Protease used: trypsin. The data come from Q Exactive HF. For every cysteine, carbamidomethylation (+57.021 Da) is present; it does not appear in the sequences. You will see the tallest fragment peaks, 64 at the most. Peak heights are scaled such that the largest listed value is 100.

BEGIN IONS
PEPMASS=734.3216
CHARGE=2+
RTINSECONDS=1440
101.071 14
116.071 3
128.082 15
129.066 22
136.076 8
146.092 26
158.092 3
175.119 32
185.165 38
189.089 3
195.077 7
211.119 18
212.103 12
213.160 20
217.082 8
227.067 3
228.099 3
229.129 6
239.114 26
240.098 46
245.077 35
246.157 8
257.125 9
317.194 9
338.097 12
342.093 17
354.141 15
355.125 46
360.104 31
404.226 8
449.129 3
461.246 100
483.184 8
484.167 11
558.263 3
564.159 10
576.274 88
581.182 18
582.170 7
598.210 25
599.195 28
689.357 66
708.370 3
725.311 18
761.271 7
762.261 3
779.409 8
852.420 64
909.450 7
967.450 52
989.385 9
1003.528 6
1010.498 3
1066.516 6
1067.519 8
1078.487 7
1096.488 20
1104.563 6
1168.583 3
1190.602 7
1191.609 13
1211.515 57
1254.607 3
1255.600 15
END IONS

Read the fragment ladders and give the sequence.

For precursor m/z 734.3216 and charge 2+: neutral mass 1466.629 Da.

The y series goes from the C-terminus, and its starting value is water plus a proton (19.018):
y1 175.119: +156.101 = R
y2 246.157: +71.038 = A
y3 317.194: +71.037 = A
y4 404.226: +87.032 = S
y5 461.246: +57.020 = G
y6 576.274: +115.028 = D
y7 689.357: +113.083 = L/I
y8 852.420: +163.063 = Y
y9 967.450: +115.030 = D
y10 1096.488: +129.038 = E
y11 1211.515: +115.027 = D
Remaining mass between the last y ion and MH+: 256.12 = maybe Q + Q

Reading, N- to C-terminus: {256.12}DEDYLDGSAAR (unresolved stretches are given as masses). Each L may be isoleucine.

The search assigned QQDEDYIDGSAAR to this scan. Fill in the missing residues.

The gap of 256.12 is QQ, calculated 256.117.
Peptide mass: 1466.627 Da (calculated).

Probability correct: 99%
Labelled peaks:
m/z 101.071: a1
m/z 136.076: Imm-Y
m/z 158.092: y1-17
m/z 175.119: y1
m/z 217.082: int. DE-28
m/z 227.067: int. DE-18
m/z 229.129: a2
m/z 239.114: b2-18
m/z 240.098: b2-17
m/z 245.077: int. DE
m/z 246.157: y2
m/z 257.125: b2
m/z 317.194: y3
m/z 342.093: int. DED-18
m/z 354.141: b3-18
m/z 355.125: b3-17
m/z 360.104: int. DED
m/z 404.226: y4
m/z 461.246: y5
m/z 483.184: b4-18
m/z 484.167: b4-17
m/z 558.263: y6-18
m/z 576.274: y6
m/z 598.210: b5-18
m/z 599.195: b5-17
m/z 689.357: y7
m/z 725.311: p-18^2+
m/z 761.271: b6-18
m/z 762.261: b6-17
m/z 852.420: y8
m/z 967.450: y9
m/z 989.385: b8-18
m/z 1078.487: y10-18
m/z 1096.488: y10
m/z 1211.515: y11
Probably mixed in: LVSTGTEATM[Oxidation]TAIR (2+, m/z 733.88): b2 213.160, y6 708.370, y7 779.409, y10 1066.516, y12 1254.607